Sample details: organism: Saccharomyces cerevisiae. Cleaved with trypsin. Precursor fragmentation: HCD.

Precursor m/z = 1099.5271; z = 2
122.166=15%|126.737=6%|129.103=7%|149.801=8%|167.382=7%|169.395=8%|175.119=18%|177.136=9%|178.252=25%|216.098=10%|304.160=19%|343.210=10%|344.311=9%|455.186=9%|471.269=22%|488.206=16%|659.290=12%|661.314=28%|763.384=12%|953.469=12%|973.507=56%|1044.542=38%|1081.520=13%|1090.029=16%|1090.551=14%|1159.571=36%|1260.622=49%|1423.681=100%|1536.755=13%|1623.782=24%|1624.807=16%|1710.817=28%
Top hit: SQSNASSIYTDAPLYEQPAR 0.99
Molecular formula: C94H144N26O35; Theoretical neutral mass: 2197.0287 Da; Precursor mass error: +5.0 ppm; Intensity explained: 65%; Bond coverage: 13 of 19; Neutral mass: 2197.040 Da; Residues the ladder does not order: S1-Q2, S3-A5, P13-L14, Y15-E16, P18-A19
Peak labels:
175.119: y1
216.098: b2
343.210: y3
471.269: y4
488.206: b5
763.384: y6
973.507: y8
1044.542: y9
1159.571: y10
1260.622: y11
1423.681: y12
1536.755: y13
1623.782: y14
1710.817: y15